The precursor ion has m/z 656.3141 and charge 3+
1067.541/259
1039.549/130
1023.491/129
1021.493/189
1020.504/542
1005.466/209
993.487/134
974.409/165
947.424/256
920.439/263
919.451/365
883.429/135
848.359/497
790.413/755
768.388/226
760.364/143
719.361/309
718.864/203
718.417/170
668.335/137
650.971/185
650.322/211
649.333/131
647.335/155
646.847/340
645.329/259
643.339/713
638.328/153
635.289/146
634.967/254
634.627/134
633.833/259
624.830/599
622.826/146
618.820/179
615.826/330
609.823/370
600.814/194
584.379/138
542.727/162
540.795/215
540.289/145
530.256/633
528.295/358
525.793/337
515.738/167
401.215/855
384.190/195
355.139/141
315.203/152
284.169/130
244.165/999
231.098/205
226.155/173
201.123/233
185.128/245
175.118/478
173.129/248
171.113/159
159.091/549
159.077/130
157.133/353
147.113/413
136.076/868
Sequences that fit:
1. M(+15.99)GWKDDVVTEFLEPER | 0.99
Theoretical neutral mass: 1965.9142 Da
Error: +3.2 ppm
Matched intensity: 36%
Bonds covered: 9 of 15
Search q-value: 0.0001
Protein: Porphobilinogen deaminase (hemC, A0ABM5LZL0)
Species: Bacillus atrophaeus
Precursor neutral mass: 1965.920 Da
Order taken from the database: M1-D6, P14-E15
Peak assignments:
y1: 175.118
y3: 401.215
y4: 530.256
y5: 643.339
y6: 790.413
y7: 919.451
y8: 1020.504
y10^2: 609.823
b7: 848.359
b8: 947.424
y3-17: 384.190
y10-18^2: 600.814
b8-64: 883.429
b9-18^2: 515.738
immonium W: 159.091

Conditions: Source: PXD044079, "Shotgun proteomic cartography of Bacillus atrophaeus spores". Sample organism: Bacillus atrophaeus ATCC 9372. The protease used was trypsin. MS/MS acquired on Q Exactive HF.